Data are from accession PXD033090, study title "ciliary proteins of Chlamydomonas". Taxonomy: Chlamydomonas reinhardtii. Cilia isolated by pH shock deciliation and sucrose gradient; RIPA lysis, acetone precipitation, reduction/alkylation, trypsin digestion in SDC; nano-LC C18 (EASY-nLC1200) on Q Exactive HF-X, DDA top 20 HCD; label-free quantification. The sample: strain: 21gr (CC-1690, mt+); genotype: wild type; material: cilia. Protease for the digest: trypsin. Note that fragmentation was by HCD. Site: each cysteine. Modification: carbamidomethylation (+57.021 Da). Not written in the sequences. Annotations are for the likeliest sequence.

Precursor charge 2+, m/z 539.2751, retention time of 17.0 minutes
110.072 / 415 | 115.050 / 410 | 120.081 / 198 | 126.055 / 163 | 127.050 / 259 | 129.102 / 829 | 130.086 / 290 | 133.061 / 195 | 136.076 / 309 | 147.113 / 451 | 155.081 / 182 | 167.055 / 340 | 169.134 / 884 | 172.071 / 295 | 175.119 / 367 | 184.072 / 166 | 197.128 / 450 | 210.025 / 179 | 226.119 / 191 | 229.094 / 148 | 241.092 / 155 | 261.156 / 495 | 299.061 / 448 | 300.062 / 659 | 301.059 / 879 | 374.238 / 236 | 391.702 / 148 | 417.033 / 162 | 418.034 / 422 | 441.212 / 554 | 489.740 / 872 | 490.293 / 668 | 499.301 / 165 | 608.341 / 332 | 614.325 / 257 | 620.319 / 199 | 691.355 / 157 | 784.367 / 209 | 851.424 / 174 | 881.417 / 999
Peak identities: {"y1-H2O": 129.102, "y1-NH3": 130.086, "immonium Y": 136.076, "y1": 147.113, "a2": 169.134, "b2": 197.128, "y8 2+": 441.212, "y9 2+": 489.740, "y7": 784.367, "y8": 881.417}
Top candidate: VPPGMASQYK
Reliability: 90%
Other candidates: -
Modified residues: none | Chemical formula: C48H76N12O14S | Error: +2.9 ppm | Explained intensity: 39% | From protein: Calponin-homology (CH) domain-containing protein (CHLRE_17g704300v5, A0A2K3CP55) | Protein positions: 2254-2263 | Precursor neutral mass: 1076.536 Da | Order not fixed by the main ion series: G4-Y9
Another precursor seems to contribute: GGGGGGESFLNK, 2+, precursor 540.26. Ions: b2 115.050, b3 172.071, b4 229.094, y2 261.156, y3 374.238, y5 608.341, y8 851.424